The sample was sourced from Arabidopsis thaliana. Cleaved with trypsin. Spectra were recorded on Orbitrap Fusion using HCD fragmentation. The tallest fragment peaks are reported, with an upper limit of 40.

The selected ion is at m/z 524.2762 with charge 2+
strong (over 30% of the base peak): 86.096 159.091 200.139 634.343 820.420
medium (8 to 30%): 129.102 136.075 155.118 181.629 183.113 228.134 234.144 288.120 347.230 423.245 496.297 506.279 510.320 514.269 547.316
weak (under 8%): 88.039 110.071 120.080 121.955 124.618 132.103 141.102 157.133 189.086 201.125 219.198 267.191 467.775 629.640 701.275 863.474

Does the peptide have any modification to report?
No, none.

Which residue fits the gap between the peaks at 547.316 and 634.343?
A gap of 87.027 fits serine (S), residue mass 87.032.

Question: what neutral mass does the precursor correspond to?
1046.538 Da, from (m/z − 1.00728) × 2.

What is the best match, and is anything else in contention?
NLWSAELSK (0.99)

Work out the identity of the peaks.
200.139 → a2
820.420 → y7
86.096 → imm. L/I
634.343 → y6
159.091 → imm. W
183.113 → int LS-H2O
228.134 → b2
288.120 → int SAE
347.230 → y3
234.144 → y2
547.316 → y5
129.102 → y1-H2O
201.125 → int LS

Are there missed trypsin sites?
It has none.

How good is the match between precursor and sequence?
Using the theoretical m/z of 524.2771, one obtains an error of -1.7 ppm.